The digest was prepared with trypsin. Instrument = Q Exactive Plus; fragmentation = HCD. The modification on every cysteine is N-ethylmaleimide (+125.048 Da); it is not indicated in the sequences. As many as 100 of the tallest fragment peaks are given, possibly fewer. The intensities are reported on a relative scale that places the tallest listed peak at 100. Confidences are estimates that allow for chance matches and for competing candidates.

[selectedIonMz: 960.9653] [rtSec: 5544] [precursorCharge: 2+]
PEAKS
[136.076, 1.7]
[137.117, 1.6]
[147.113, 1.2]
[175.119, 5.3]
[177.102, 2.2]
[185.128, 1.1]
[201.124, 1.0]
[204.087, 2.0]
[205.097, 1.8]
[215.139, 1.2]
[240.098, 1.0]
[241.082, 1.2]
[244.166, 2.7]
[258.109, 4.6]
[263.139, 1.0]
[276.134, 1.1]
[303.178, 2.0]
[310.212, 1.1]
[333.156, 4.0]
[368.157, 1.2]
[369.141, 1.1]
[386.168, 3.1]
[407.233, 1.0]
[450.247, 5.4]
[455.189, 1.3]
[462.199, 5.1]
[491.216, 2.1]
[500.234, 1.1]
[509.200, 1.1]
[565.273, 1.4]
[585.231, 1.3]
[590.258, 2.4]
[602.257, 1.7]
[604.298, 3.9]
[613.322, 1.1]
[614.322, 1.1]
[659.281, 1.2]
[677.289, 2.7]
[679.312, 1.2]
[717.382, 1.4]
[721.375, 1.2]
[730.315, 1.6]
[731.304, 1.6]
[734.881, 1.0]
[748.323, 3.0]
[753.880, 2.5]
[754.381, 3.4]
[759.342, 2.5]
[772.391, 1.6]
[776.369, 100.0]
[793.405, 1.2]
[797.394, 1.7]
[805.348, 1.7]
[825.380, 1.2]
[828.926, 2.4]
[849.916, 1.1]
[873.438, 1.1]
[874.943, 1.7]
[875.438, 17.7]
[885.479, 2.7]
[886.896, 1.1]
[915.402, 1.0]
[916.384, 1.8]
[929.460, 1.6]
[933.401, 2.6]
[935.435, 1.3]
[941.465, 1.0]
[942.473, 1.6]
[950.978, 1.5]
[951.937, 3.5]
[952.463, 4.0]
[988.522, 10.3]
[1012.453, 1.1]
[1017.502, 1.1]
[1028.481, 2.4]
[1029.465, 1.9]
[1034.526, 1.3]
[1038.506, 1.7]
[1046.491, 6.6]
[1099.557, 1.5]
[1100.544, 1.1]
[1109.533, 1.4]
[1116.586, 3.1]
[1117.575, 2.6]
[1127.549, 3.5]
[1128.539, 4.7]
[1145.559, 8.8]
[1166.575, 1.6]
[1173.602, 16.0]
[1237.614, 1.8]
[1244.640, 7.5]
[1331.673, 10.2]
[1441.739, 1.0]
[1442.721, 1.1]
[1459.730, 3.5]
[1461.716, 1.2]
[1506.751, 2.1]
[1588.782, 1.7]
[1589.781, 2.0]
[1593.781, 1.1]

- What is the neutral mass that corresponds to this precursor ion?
  Multiplying (m/z − 1.00728) by 2 gives a neutral mass of 1919.916 Da.

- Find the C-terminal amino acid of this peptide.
  R (arginine).

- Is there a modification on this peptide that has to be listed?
  No, none to report.

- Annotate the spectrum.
  y(1) +R 175.119; y(2) +Q 303.178; y(3) +F 450.247; y(4) +D 565.273; y(5) +N 679.312; y(6) +P 776.369; y(7) +V 875.438; y(8) +L 988.522; y(9) +Q 1116.586; y(10) +G 1173.602; y(11) +A 1244.640; y(12) +S 1331.673; y(13) +Q 1459.730; y(14) +E 1588.782; b(2) +GF 205.097; b(3) +Q 333.156; b(4) +E 462.199; b(5) +Q 590.258; b(6) +S 677.289; b(7) +A 748.323; b(8) +G 805.348; b(9) +Q 933.401; b(10) +L 1046.491; b(11) +V 1145.559; y(6)-NH3 759.342; y(9)-NH3 1099.557; y(15)-H2O 2+ 849.916; b(6)-H2O 659.281; b(7)-H2O 730.315; b(7)-NH3 731.304; b(9)-H2O 915.402; b(9)-NH3 916.384; b(10)-H2O 1028.481; b(10)-NH3 1029.465; b(11)-H2O 1127.549; b(11)-NH3 1128.539; a(2) 177.102; internal-QE-H2O 240.098; internal-QE 258.109; internal-FQ 276.134; internal-LVP 310.212; internal-QEQ-H2O 368.157; internal-QEQ 386.168; internal-PNDFQ 602.257; y(14) 13C 1589.781

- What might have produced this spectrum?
  GFQEQSAGQLVPNDFQR
Confidence: very high, 99%